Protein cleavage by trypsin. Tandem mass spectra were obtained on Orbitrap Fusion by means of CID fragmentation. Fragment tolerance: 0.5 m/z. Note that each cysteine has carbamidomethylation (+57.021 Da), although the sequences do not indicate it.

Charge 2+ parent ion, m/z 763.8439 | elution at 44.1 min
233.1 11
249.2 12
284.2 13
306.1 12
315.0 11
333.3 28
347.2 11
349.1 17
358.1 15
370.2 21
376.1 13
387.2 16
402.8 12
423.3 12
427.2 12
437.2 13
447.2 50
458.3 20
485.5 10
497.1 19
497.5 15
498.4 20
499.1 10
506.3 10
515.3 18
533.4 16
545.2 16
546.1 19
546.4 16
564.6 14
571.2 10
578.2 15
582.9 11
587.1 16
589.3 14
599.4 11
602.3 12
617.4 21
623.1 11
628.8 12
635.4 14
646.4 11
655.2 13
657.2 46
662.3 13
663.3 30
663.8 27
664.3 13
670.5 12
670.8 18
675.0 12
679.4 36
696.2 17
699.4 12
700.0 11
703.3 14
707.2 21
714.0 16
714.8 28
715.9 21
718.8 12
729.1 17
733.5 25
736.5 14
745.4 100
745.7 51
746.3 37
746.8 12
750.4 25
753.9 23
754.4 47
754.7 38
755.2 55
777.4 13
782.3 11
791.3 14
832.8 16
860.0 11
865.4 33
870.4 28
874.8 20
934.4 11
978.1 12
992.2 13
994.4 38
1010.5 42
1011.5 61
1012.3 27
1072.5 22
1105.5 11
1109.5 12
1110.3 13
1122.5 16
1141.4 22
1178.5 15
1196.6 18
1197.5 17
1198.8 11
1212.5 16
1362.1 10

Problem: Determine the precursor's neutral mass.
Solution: 1525.673 Da, obtained as 2 × (m/z − 1.00728).

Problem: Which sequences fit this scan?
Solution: ISNAFEDATDCKR
Estimated confidence: 99%
Other contenders: n/a

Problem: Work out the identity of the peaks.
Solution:
515.3  b5-H2O
533.4  b5
578.2  y4
662.3  b6
663.8  y11++
679.4  y5
750.4  y6
755.2  precursor-H2O++
777.4  b7
865.4  y7
994.4  y8
1141.4  y9
1212.5  y10

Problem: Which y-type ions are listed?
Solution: y4, y5, y6, y7, y8, y9, y10 and y11.

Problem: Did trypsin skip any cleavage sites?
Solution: 1 in total, after K12.

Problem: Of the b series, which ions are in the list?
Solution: b5, b6 and b7.